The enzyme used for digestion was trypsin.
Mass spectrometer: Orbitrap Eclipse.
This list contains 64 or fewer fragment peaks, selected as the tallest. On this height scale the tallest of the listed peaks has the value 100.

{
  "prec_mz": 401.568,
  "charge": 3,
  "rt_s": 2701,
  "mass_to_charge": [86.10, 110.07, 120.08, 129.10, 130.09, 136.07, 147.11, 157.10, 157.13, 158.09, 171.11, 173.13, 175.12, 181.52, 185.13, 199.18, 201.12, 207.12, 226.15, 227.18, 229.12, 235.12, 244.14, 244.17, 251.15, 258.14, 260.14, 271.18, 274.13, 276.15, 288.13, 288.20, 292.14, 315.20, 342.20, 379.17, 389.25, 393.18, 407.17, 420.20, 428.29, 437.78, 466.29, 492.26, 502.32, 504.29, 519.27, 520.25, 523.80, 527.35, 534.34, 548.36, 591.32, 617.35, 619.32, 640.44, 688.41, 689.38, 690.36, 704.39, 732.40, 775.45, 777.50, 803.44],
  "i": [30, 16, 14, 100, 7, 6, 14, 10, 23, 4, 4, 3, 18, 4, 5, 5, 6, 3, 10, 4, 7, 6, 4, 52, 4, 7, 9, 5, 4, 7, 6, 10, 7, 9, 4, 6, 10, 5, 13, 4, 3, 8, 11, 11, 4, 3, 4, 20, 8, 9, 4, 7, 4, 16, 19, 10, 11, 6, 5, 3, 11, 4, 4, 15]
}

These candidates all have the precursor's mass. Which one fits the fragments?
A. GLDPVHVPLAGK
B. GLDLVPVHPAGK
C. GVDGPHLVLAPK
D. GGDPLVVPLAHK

Best fit: C
Tally of matched b and y ions: 3 for A, 2 for B, 12 for C and 1 for D.

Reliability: very high, 99%
Peak annotations: 86.10 -> imm(L/I) | 110.07 -> imm(H) | 129.10 -> a2 | 130.09 -> y1-NH3 | 147.11 -> y1 | 157.10 -> b2 | 157.13 -> internal LA-CO | 185.13 -> internal LA | 207.12 -> internal PH-CO | 226.15 -> y2-H2O | 235.12 -> internal PH | 244.17 -> y2 | 251.15 -> internal HL | 292.14 -> internal GPH | 315.20 -> y3 | 389.25 -> y7^2 | 428.29 -> y4 | 437.78 -> y8^2 | 466.29 -> y9^2 | 523.80 -> y10^2 | 527.35 -> y5 | 640.44 -> y6 | 777.50 -> y7